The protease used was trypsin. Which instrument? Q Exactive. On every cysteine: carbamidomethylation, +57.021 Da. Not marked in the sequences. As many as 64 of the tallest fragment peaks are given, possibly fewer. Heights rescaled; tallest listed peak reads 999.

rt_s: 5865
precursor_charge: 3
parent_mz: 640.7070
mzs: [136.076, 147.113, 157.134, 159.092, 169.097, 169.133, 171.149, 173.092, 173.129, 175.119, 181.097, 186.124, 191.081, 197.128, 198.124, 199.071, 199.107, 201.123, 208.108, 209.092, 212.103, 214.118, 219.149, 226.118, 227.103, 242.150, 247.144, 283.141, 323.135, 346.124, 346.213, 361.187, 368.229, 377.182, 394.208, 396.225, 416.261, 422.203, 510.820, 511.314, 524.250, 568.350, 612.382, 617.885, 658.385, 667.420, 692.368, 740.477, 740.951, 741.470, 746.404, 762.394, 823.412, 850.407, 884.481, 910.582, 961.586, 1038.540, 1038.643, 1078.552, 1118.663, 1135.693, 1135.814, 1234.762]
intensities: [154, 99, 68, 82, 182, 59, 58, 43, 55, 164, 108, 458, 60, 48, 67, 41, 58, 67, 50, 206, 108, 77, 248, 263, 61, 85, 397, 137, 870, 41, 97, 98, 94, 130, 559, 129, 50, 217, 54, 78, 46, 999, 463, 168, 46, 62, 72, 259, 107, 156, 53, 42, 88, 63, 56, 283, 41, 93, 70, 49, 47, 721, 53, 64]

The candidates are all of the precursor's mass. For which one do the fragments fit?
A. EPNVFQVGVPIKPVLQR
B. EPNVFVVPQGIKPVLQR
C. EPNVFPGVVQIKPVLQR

B - EPNVFVVPQGIKPVLQR. Matched b and y ions stand at 7 for A, 13 for B and 7 for C.

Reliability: 99%
Explained peaks:
int(VP-CO): 169.133
y1+: 175.119
int(NV-CO): 186.124
int(VP): 197.128
int(PQ-CO): 198.124
a2+: 199.107
b2-H2O+: 209.092
int(PN): 212.103
int(NV): 214.118
int(VF-CO): 219.149
int(PQ): 226.118
b2+: 227.103
int(LQ): 242.150
int(VF): 247.144
int(PQG): 283.141
b3-H2O+: 323.135
int(VFV): 346.213
int(NVF): 361.187
int(PQGI): 396.225
y3+: 416.261
b4-H2O+: 422.203
y9-NH3++: 511.314
y10++: 568.350
y5+: 612.382
y11++: 617.885
y12++: 667.420
y6+: 740.477
y13++: 740.951
y8+: 910.582
y9+: 1038.643
y10-NH3+: 1118.663
y10+: 1135.693
y11+: 1234.762